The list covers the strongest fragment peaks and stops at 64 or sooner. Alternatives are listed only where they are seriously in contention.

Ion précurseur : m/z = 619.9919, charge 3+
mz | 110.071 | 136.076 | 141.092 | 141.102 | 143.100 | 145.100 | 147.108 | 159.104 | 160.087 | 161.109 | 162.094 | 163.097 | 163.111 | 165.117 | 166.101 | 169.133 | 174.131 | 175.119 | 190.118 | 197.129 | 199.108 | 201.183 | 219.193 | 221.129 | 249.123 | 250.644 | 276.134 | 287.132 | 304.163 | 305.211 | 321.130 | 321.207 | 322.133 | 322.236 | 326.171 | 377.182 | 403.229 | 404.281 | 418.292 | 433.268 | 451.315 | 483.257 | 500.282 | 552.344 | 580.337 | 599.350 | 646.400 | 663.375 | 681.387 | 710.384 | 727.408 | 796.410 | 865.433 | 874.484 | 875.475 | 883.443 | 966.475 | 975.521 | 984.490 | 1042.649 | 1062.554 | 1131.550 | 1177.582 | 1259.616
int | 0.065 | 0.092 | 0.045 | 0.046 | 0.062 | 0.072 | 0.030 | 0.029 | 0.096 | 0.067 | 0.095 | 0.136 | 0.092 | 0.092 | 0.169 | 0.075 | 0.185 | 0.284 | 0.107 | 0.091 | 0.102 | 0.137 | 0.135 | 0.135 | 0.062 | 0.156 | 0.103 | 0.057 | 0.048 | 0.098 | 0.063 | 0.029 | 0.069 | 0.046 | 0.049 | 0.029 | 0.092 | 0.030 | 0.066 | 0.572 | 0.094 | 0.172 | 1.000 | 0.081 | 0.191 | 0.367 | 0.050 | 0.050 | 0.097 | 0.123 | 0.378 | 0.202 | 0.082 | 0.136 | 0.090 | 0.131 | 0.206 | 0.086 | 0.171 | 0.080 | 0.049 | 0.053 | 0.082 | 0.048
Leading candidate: [iTRAQ8plex]-QFTDSTFQVPVQ[Deamidated]R
Est. probability: 99%
Calculated monoisotopic mass: 1856.9575 Da
Cleavages seen: 12 of 12
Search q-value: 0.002
Protein: ferroxidase (CP, A0AAA9T0U0)
Protein's organism: Bos taurus
Observed mass: 1856.954 Da
Stretches of unproven order: none
Fragment matches:
- y4, 500.282
- b1, 433.268
- y6, 727.408
- y5, 599.350
- y1, 175.119
- b6-H2O, 966.475
- b4, 796.410
- b2, 580.337
- y4-NH3, 483.257
- b6, 984.490
- y4^2, 250.644
- y7, 874.484
- int(FT-CO), 221.129
- b5, 883.443
- y6-NH3, 710.384
- int(FQ), 276.134
- whole tag, 305.211
- b3, 681.387
- y3, 403.229
- int(VP), 197.129
- y8, 975.521
- y10, 1177.582
- b5-H2O, 865.433
- a2, 552.344
- int(VP-CO), 169.133
- int(FT), 249.123
- y2-NH3, 287.132
- b7, 1131.550
- b3-H2O, 663.375
- int(PVQ[Deamidated]), 326.171
- y9, 1062.554
- b8, 1259.616
- y2, 304.163
- int(TFQ), 377.182

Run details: The biological source of the sample is Bos taurus. Sample conditions: material: serum; extract: abundant protein depletion (ProteoMiner), tryptic peptides. The protease used was trypsin. The instrument was LTQ Orbitrap, and the fragmentation method was HCD.